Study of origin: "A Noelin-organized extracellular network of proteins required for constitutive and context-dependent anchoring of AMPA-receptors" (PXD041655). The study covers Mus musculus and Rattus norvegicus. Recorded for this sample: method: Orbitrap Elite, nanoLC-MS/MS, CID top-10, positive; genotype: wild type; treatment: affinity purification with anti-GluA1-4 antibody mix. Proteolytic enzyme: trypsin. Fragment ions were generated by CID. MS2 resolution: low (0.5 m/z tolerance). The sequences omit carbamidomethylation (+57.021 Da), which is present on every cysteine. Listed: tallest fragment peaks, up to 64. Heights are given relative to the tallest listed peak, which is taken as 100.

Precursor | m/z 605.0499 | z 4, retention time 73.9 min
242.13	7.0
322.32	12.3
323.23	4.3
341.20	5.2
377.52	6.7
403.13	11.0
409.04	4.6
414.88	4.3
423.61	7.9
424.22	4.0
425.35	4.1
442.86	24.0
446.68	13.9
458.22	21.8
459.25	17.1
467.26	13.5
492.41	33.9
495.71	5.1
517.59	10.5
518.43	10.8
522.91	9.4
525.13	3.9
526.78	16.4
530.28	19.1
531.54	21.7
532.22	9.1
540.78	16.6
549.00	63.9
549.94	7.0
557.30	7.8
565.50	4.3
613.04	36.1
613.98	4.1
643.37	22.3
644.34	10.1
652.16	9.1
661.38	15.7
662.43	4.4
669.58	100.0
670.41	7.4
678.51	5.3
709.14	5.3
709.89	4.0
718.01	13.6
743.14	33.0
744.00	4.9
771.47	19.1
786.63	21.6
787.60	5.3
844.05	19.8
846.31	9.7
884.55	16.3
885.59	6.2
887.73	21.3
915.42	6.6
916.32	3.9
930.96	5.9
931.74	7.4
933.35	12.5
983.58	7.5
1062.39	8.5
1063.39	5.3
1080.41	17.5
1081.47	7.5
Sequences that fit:
1. CCHVSSDSFIQLVLQLAHFR [0.99]
Mods: only the fixed ones
Molecular formula: C106H165N31O30S2
Precursor error: -3.1 ppm
Bonds covered: 15 of 19
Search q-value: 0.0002
Precursor neutral mass: 2416.170 Da
Peaks accounted for: 459.25: y3+, 530.28: y4+, 643.37: y5+, 771.47: y6+, 884.55: y7+, 442.86: y7++, 983.58: y8+, 492.41: y8++, 549.00: y9++, 613.04: y10++, 669.58: y11++, 446.68: y11+++, 743.14: y12++, 786.63: y13++, 844.05: y14++, 887.73: y15++, 930.96: y16++, 458.22: b3+, 557.30: b4+, 846.31: b7+, 933.35: b8+, 467.26: b8++, 1080.41: b9+, 540.78: b9++, 661.38: b11++, 718.01: b12++, 915.42: b8-H2O+, 1062.39: b9-H2O+, 322.32: y2+ or y5++, 885.59: y7+ M+1, 916.32: b8-H2O+ M+1, 1063.39: b9-H2O+ M+1, 1081.47: b9+ M+1